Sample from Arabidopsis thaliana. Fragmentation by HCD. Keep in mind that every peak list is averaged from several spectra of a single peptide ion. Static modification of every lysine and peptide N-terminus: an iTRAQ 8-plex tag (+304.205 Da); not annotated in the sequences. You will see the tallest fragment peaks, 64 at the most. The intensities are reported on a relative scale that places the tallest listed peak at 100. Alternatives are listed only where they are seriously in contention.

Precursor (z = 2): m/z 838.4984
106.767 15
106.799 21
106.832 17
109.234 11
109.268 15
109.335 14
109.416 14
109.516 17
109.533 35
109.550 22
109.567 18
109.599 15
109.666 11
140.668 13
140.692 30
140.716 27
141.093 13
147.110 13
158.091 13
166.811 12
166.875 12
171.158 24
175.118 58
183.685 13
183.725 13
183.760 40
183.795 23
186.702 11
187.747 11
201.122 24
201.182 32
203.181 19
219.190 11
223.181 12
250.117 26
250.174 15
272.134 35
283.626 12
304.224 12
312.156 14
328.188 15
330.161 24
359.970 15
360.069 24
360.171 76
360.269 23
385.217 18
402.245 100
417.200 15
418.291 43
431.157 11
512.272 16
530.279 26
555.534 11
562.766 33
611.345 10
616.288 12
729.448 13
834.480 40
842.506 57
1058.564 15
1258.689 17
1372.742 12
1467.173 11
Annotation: y1-NH3+ 158.091, y1+ 175.118, y2-NH3+ 272.134, int(LTD-H2O) 312.156, int(DIV) 328.188, int(LTD) 330.161, y3-NH3+ 385.217, y3+ 402.245, int(SLTD) 417.200, b1+ 418.291, b5+ 834.480, y7+ 842.506, y9+ 1058.564, y11+ 1258.689
Hits:
* LSLTDIVIDINR, secure
Modified residues: only the fixed ones | Share of listed intensity explained: 33% | Order not fixed by the main ion series: S2-L3, T4-D5, I6-D9, I10-N11